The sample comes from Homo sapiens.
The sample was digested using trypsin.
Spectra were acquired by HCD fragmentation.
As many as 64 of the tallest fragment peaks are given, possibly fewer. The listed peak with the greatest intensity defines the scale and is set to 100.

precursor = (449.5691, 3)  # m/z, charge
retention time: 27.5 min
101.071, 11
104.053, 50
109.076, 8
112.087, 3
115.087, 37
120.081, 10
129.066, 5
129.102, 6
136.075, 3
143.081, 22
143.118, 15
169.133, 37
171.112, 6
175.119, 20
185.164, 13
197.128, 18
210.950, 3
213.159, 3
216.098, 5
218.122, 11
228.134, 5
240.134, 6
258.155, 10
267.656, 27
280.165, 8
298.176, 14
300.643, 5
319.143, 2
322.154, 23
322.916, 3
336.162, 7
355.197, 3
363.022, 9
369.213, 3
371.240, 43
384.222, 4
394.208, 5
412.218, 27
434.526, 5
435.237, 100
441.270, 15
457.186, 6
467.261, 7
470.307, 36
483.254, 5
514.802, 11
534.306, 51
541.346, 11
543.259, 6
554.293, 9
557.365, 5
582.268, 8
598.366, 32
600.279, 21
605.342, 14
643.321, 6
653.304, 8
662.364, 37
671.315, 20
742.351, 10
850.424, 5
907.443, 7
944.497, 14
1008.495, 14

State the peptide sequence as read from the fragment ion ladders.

The precursor ion (m/z 449.5691, charge 3+) has a neutral mass of 1345.685 Da.

Starting from water plus a proton (19.018), the y series reads from the C-terminus:
y1 175.119: +156.101 = R
y2 322.154: +147.035 = M(+15.99)
y3 435.237: +113.083 = L/I
y4 534.306: +99.069 = V
y5 605.342: +71.036 = A
y6 662.364: +57.022 = G
y8 850.424: +188.060 = a gap that could be G + M, or S + T
y9 907.443: +57.019 = G
y10 1008.495: +101.052 = T
The gap from the last y ion to the whole peptide (MH+) is 338.20, which corresponds to an unread stretch

b ions, from the N-terminus, starting at a proton (1.007):
b2 143.081: +142.074 = tentatively A + A
b3 240.134: +97.053 = P
b? 554.293: +314.159 = a gap that could be K + W
b? 742.351: +188.058 = a gap that could be G + M

b 240.134 plus y 1008.495 differs from the neutral mass plus two protons by 99.07 = V
b 554.293 plus y 850.424 differs from the neutral mass plus two protons by 57.02 = G
b 554.293 plus y 662.364 differs from the neutral mass plus two protons by 131.04 = M

So far the sequence reads [142.074 Da]PVTGGMGAVLM[+15.9949]R, with masses in place of the unread parts. L is written for L/I.

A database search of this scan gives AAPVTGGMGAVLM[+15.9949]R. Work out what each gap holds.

The gap of 142.074 is AA, calculated 142.074.
The whole peptide comes to 1345.685 Da, against 1345.685 measured.

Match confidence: secure
What each peak is:
101.071	int(GA-CO)
104.053	imm(M)
112.087	imm(R-NH3)
115.087	a2
129.066	int(GA)
143.081	b2
143.118	int(AV-CO)
169.133	int(PV-CO)
171.112	int(AV)
175.119	y1
185.164	int(VL-CO)
197.128	int(PV)
213.159	int(VL)
216.098	int(TGG)
218.122	y3(2+)
228.134	int(GAV)
240.134	b3
258.155	y2-CH4SO
267.656	y4(2+)
280.165	int(PVT-H2O)
298.176	int(PVT)
322.154	y2
355.197	int(PVTG)
369.213	int(APVT)
371.240	y3-CH4SO
412.218	int(PVTGG)
435.237	y3
470.307	y4-CH4SO
534.306	y4
541.346	y5-CH4SO
543.259	int(PVTGGM)
554.293	b7
598.366	y6-CH4SO
605.342	y5
662.364	y6
742.351	b9
850.424	y8
907.443	y9
944.497	y10-CH4SO
1008.495	y10